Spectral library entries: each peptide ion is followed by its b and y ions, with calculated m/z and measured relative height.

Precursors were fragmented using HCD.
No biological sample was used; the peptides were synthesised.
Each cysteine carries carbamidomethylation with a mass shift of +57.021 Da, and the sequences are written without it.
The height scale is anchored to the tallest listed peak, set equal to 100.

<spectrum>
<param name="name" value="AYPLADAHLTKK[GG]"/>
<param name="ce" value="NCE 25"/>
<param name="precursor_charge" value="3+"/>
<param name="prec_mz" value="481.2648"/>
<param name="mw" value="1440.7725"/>
<peaks>
<peak moz="235.108" abundance="9" ion="b2"/>
<peak moz="261.156" abundance="3" ion="y1"/>
<peak moz="370.724" abundance="1" ion="y5^2"/>
<peak moz="389.251" abundance="2" ion="y2"/>
<peak moz="406.243" abundance="7" ion="y6^2"/>
<peak moz="463.756" abundance="2" ion="y7^2"/>
<peak moz="490.298" abundance="5" ion="y3"/>
<peak moz="499.275" abundance="14" ion="y8^2"/>
<peak moz="555.817" abundance="11" ion="y9^2"/>
<peak moz="603.382" abundance="4" ion="y4"/>
<peak moz="604.343" abundance="100" ion="y10^2"/>
<peak moz="740.441" abundance="3" ion="y5"/>
<peak moz="811.478" abundance="1" ion="y6"/>
<peak moz="926.505" abundance="2" ion="y7"/>
<peak moz="997.543" abundance="4" ion="y8"/>
</peaks>
</spectrum>

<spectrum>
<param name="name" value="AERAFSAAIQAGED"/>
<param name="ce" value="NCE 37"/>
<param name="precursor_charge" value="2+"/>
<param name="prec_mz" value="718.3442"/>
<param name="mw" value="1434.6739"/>
<peaks>
<peak moz="134.045" abundance="12" ion="y1"/>
<peak moz="263.087" abundance="7" ion="y2"/>
<peak moz="320.109" abundance="5" ion="y3"/>
<peak moz="357.188" abundance="5" ion="b3"/>
<peak moz="367.185" abundance="5" ion="b7^2"/>
<peak moz="391.146" abundance="7" ion="y4"/>
<peak moz="402.704" abundance="11" ion="b8^2"/>
<peak moz="428.225" abundance="3" ion="b4"/>
<peak moz="459.246" abundance="2" ion="b9^2"/>
<peak moz="519.205" abundance="4" ion="y5"/>
<peak moz="558.793" abundance="4" ion="b11^2"/>
<peak moz="575.294" abundance="5" ion="b5"/>
<peak moz="662.326" abundance="5" ion="b6"/>
<peak moz="733.363" abundance="26" ion="b7"/>
<peak moz="804.400" abundance="100" ion="b8"/>
<peak moz="917.484" abundance="46" ion="b9"/>
<peak moz="1045.542" abundance="28" ion="b10"/>
<peak moz="1116.580" abundance="7" ion="b11"/>
<peak moz="1173.601" abundance="9" ion="b12"/>
</peaks>
</spectrum>

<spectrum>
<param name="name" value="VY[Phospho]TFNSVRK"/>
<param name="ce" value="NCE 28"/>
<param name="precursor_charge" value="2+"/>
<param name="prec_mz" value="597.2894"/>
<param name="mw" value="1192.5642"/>
<peaks>
<peak moz="147.113" abundance="16" ion="y1"/>
<peak moz="303.214" abundance="13" ion="y2"/>
<peak moz="343.105" abundance="85" ion="b2"/>
<peak moz="426.240" abundance="12" ion="y7^2"/>
<peak moz="444.153" abundance="31" ion="b3"/>
<peak moz="489.314" abundance="27" ion="y4"/>
<peak moz="524.237" abundance="14" ion="b8^2"/>
<peak moz="547.755" abundance="55" ion="y8^2"/>
<peak moz="591.221" abundance="4" ion="b4"/>
<peak moz="603.357" abundance="27" ion="y5"/>
<peak moz="750.426" abundance="28" ion="y6"/>
<peak moz="851.473" abundance="100" ion="y7"/>
<peak moz="1047.466" abundance="6" ion="b8"/>
<peak moz="1094.503" abundance="21" ion="y8"/>
</peaks>
</spectrum>

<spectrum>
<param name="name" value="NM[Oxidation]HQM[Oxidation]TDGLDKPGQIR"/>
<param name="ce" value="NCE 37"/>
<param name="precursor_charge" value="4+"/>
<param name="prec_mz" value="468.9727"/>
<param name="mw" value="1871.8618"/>
<peaks>
<peak moz="175.119" abundance="7" ion="y1"/>
<peak moz="262.086" abundance="1" ion="b2"/>
<peak moz="264.105" abundance="2" ion="b4^2"/>
<peak moz="285.672" abundance="14" ion="y5^2"/>
<peak moz="288.203" abundance="3" ion="y2"/>
<peak moz="349.719" abundance="7" ion="y6^2"/>
<peak moz="399.145" abundance="3" ion="b3"/>
<peak moz="407.233" abundance="5" ion="y7^2"/>
<peak moz="416.262" abundance="3" ion="y3"/>
<peak moz="463.775" abundance="2" ion="y8^2"/>
<peak moz="473.283" abundance="18" ion="y4"/>
<peak moz="492.285" abundance="11" ion="y9^2"/>
<peak moz="527.203" abundance="4" ion="b4"/>
<peak moz="549.799" abundance="7" ion="y10^2"/>
<peak moz="570.336" abundance="100" ion="y5"/>
<peak moz="600.323" abundance="2" ion="y11^2"/>
<peak moz="698.431" abundance="10" ion="y6"/>
<peak moz="813.458" abundance="8" ion="y7"/>
</peaks>
</spectrum>

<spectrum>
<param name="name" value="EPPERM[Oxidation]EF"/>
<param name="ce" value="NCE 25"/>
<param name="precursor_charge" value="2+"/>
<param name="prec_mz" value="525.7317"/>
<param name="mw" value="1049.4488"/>
<peaks>
<peak moz="166.086" abundance="36" ion="y1"/>
<peak moz="227.103" abundance="19" ion="b2"/>
<peak moz="295.129" abundance="4" ion="y2"/>
<peak moz="412.684" abundance="82" ion="y6^2"/>
<peak moz="442.164" abundance="5" ion="y3"/>
<peak moz="461.210" abundance="17" ion="y7^2"/>
<peak moz="598.265" abundance="28" ion="y4"/>
<peak moz="727.308" abundance="11" ion="y5"/>
<peak moz="824.361" abundance="100" ion="y6"/>
<peak moz="885.377" abundance="3" ion="b7"/>
</peaks>
</spectrum>

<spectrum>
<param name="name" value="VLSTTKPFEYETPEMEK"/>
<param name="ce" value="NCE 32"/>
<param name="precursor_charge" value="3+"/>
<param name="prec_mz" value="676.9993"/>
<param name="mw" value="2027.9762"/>
<peaks>
<peak moz="147.113" abundance="11" ion="y1"/>
<peak moz="213.160" abundance="57" ion="b2"/>
<peak moz="276.155" abundance="11" ion="y2"/>
<peak moz="300.192" abundance="5" ion="b3"/>
<peak moz="317.149" abundance="8" ion="y5^2"/>
<peak moz="367.673" abundance="3" ion="y6^2"/>
<peak moz="407.196" abundance="19" ion="y3"/>
<peak moz="502.277" abundance="4" ion="b9^2"/>
<peak moz="536.238" abundance="4" ion="y4"/>
<peak moz="633.291" abundance="79" ion="y5"/>
<peak moz="700.308" abundance="13" ion="y11^2"/>
<peak moz="734.339" abundance="34" ion="y6"/>
<peak moz="764.355" abundance="17" ion="y12^2"/>
<peak moz="814.879" abundance="5" ion="y13^2"/>
<peak moz="863.382" abundance="17" ion="y7"/>
<peak moz="865.403" abundance="6" ion="y14^2"/>
<peak moz="908.919" abundance="62" ion="y15^2"/>
<peak moz="965.461" abundance="12" ion="y16^2"/>
<peak moz="1003.546" abundance="5" ion="b9"/>
<peak moz="1026.445" abundance="19" ion="y8"/>
<peak moz="1155.487" abundance="9" ion="y9"/>
<peak moz="1302.556" abundance="7" ion="y10"/>
<peak moz="1399.609" abundance="100" ion="y11"/>
<peak moz="1527.704" abundance="3" ion="y12"/>
</peaks>
</spectrum>